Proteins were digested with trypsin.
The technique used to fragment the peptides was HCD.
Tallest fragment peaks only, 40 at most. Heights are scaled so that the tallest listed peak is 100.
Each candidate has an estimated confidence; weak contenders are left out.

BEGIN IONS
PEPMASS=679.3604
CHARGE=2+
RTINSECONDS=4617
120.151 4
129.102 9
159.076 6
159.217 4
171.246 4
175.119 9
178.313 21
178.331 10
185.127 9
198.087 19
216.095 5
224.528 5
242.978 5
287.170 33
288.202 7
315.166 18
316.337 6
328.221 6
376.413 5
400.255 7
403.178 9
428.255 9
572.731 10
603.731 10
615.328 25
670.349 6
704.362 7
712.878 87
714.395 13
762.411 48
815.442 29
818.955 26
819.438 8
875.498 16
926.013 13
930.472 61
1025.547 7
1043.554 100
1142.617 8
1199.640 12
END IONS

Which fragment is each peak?
175.12 [y1 +R], 403.18 [y2 +C[Nethylmaleimide]], 615.33 [y4 +LV], 714.40 [y5 +V], 815.44 [y6 +T], 930.47 [y7 +D], 1043.55 [y8 +L], 1142.62 [y9 +V], 1199.64 [y10 +G], 159.08 [b2 +AS], 216.10 [b3 +G], 315.17 [b4 +V], 1025.55 [y8-H2O], 198.09 [b3-H2O], 287.17 [a4], 670.35 [p-H2O 2+]

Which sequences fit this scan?
1. ASGVLDTVLVC[Nethylmaleimide]R (confident, 99%)

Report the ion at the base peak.
m/z 1043.554 is y8: the last 8 residues (LDTVLVCR), charge 1+.

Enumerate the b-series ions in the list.
b2, b3 and b4.